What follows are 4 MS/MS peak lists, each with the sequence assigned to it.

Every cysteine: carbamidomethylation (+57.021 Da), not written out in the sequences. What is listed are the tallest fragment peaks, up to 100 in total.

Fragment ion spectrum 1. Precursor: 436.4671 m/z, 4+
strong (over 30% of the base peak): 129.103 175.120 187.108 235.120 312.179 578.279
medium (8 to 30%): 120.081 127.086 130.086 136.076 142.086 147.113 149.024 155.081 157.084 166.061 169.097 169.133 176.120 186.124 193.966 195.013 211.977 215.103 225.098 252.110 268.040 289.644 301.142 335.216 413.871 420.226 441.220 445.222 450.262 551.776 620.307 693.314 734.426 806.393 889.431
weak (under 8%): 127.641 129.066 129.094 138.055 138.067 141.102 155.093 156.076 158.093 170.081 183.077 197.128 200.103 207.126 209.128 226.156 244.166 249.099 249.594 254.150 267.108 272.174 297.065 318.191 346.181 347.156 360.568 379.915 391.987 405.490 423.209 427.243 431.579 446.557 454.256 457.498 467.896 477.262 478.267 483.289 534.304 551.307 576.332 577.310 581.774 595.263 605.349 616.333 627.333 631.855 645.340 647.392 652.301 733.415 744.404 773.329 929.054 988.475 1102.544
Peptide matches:
1. DVKPHNVM[+15.9949]IDHEHR	firm
Modified residues: oxidation on M8; Bonds covered: 10 of 13; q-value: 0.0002; Order not shown by the fragments: D1-V2, K3-P4, V7-M8
Matched peaks: y1-NH3 (158.09) | y1 (175.12) | a2 (187.11) | b2 (215.10) | y4++ (289.64) | y2 (312.18) | b6++ (346.18) | y5++ (347.16) | y3-H2O (423.21) | y3 (441.22) | b5 (577.31) | y4 (578.28) | int(PHNVM[+15.9949]) (595.26) | y10-CH4SO++ (620.31) | y10++ (652.30) | y5 (693.31) | y6 (806.39) | y7-CH4SO (889.43) | y9-CH4SO (1102.54)

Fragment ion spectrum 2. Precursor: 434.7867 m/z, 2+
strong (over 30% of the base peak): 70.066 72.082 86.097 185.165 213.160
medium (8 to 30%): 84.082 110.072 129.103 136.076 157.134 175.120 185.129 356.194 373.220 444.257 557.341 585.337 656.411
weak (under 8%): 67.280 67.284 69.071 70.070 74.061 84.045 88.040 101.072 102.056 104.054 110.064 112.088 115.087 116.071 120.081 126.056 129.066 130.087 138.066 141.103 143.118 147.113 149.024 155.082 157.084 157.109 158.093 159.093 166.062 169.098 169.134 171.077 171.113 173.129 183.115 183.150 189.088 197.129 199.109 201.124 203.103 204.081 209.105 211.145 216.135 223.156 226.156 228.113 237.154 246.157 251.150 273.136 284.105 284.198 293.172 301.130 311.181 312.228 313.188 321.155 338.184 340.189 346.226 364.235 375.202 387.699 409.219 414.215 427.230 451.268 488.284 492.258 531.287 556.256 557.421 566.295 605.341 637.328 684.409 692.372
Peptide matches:
1. VLVLAPTR	firm
Modified residues: none; Bonds covered: 5 of 7; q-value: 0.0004; Order not shown by the fragments: V1-L2, P6-T7
Matched peaks: immonium P (70.07) | immonium V (72.08) | immonium T (74.06) | immonium L/I (86.10) | immonium R-NH3 (112.09) | int(AP-CO) (141.10) | y1-H2O (157.11) | int(LA-CO) (157.13) | y1-NH3 (158.09) | int(AP) (169.10) | int(PT-CO) (171.11) | y1 (175.12) | int(LA) (185.13) | a2 (185.17) | int(PT) (199.11) | b2 (213.16) | int(VLA) (284.20) | b3 (312.23) | y3-NH3 (356.19) | y3 (373.22) | y4-NH3 (427.23) | y4 (444.26) | y5 (557.34) | y6 (656.41)

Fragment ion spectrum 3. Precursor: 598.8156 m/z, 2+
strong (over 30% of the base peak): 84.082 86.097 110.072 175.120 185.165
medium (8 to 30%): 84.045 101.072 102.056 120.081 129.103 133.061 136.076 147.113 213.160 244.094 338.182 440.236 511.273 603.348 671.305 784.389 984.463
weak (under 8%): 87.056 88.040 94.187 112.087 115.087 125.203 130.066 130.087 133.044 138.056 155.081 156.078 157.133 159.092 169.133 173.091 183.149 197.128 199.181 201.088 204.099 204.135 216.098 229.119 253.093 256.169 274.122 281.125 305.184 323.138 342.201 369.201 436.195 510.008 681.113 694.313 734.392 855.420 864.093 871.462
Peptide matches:
1. LVEALCAAGHR	firm
Modified residues: only the fixed ones; Bonds covered: 8 of 10; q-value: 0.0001; Organism: Homo sapiens; Order not shown by the fragments: L1-V2, G9-H10
Matched peaks: immonium E-H2O (84.05) | immonium L/I (86.10) | immonium E (102.06) | immonium H (110.07) | immonium R-NH3 (112.09) | immonium C(cam) (133.04) | int(EA-CO) (173.09) | y1 (175.12) | a2 (185.17) | int(EA) (201.09) | b2 (213.16) | int(VE) (229.12) | int(LC) (274.12) | b3 (342.20) | y3 (369.20) | y4 (440.24) | y5 (511.27) | y6 (671.31) | y7 (784.39) | y8 (855.42) | y9 (984.46)

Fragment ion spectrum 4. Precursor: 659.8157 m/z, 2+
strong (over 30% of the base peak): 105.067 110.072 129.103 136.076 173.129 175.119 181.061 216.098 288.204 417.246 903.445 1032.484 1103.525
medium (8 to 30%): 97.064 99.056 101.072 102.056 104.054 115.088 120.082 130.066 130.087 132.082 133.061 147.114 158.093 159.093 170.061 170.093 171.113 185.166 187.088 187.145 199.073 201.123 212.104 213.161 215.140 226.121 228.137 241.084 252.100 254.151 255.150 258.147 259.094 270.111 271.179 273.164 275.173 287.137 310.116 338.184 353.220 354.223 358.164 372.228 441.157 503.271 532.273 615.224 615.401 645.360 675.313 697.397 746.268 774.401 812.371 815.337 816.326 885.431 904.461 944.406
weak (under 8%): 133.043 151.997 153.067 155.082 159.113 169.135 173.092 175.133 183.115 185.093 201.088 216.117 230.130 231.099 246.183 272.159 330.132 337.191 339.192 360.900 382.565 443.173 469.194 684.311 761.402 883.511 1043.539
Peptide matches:
1. SQAEEEIDEIR	firm
Modified residues: none; Bonds covered: 9 of 10; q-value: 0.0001; Organism: Homo sapiens; Order not shown by the fragments: S1-Q2
Matched peaks: immonium Q (101.07) | immonium E (102.06) | y1-NH3 (158.09) | y1 (175.12) | b2-NH3 (199.07) | b2 (216.10) | b3-NH3 (270.11) | y2-NH3 (271.18) | b3 (287.14) | y2 (288.20) | int(AEE) (330.13) | int(EID) (358.16) | y3 (417.25) | y4 (532.27) | y5 (645.36) | y6 (774.40) | y7-H2O (885.43) | y7 (903.45) | y8 (1032.48) | y9 (1103.53)

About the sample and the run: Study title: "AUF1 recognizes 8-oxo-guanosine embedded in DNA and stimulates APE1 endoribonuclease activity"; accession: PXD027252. The sample was taken from Homo sapiens. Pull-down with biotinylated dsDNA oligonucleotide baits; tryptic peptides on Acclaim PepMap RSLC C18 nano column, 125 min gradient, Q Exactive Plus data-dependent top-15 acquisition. Cleavage enzyme: trypsin. Fragmentation = HCD.